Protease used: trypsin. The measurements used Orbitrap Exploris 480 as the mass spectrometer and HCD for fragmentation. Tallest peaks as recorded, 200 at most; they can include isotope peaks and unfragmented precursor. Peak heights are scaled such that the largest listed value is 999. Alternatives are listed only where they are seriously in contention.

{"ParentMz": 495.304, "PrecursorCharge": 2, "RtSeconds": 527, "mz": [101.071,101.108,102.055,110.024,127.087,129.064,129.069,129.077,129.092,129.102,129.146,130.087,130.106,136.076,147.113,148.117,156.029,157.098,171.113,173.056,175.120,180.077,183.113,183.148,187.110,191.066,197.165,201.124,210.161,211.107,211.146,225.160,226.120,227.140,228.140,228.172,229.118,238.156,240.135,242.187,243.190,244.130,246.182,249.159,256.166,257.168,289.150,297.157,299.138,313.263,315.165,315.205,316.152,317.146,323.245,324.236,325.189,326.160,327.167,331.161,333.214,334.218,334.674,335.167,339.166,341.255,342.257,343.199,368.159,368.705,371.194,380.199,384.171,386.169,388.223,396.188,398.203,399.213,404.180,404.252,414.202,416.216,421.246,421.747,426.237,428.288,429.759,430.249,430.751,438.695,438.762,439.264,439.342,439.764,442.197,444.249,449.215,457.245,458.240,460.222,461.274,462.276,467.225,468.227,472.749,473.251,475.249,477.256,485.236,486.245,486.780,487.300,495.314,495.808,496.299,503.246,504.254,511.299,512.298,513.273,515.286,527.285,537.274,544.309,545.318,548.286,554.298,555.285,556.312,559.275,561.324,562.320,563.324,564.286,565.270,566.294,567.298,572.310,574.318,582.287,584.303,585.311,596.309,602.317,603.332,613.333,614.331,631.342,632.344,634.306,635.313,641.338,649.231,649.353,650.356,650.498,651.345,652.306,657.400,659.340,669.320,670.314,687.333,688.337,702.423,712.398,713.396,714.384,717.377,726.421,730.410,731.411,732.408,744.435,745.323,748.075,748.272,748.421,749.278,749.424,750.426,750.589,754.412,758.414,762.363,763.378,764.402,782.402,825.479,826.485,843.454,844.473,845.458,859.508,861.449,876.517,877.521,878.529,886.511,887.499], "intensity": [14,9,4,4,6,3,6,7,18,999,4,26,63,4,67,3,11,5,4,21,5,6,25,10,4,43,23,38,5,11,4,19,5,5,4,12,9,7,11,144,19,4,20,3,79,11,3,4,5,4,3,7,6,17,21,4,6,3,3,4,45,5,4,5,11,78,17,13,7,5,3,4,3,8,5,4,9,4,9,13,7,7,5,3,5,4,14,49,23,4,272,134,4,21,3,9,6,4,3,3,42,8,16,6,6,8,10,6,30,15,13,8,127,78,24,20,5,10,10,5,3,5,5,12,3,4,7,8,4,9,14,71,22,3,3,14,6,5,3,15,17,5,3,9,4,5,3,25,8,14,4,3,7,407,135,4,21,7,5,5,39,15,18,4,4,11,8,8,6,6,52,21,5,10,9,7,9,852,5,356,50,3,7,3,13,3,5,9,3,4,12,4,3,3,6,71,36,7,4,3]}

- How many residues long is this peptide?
  The peptide is 10 residues long.

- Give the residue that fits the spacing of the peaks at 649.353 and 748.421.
  A difference of 99.068 is observed; it matches valine (V), residue mass 99.068.

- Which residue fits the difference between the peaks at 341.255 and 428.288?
  A gap of 87.033 fits serine (S), residue mass 87.032.

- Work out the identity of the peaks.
  101.108 = imm. K | 129.102 = y1-H2O | 130.087 = y1-NH3 | 130.106 = y1-H2O M+1 | 147.113 = y1 | 148.117 = y1 M+1 | 187.110 = internal VS | 225.160 = b2-NH3 | 228.172 = y2-H2O | 242.187 = b2 | 243.190 = b2 M+1 | 246.182 = y2 | 256.166 = b5-H2O^2+ | 313.263 = a3 | 315.165 = internal GASV | 315.205 = y3-H2O | 317.146 = internal STGA | 323.245 = b3-H2O | 333.214 = y3 | 334.218 = y3 M+1 | 341.255 = b3 | 342.257 = b3 M+1 | 404.252 = y4 | 428.288 = b4 | 429.759 = y9-H2O^2+ | 430.249 = y9-NH3^2+ | 430.751 = y9-NH3^2+ M+1 | 438.762 = y9^2+ | 439.264 = y9^2+ M+1 | 439.764 = y9^2+ M+2 | 444.249 = y5-NH3 | 461.274 = y5 | 462.276 = y5 M+1 | 544.309 = y6-H2O | 562.320 = y6 | 563.324 = y6 M+1 | 631.342 = y7-H2O | 632.344 = y7-H2O M+1 | 649.353 = y7 | 650.356 = y7 M+1 | 657.400 = b7 | 726.421 = b8-H2O | 730.410 = y8-H2O | 731.411 = y8-H2O M+1 | 748.421 = y8 | 749.424 = y8 M+1 | 750.426 = y8 M+2 | 825.479 = b9-H2O | 876.517 = y9 | 877.521 = y9 M+1 | 878.529 = y9 M+2

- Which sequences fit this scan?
  IKVSTGASVK - confident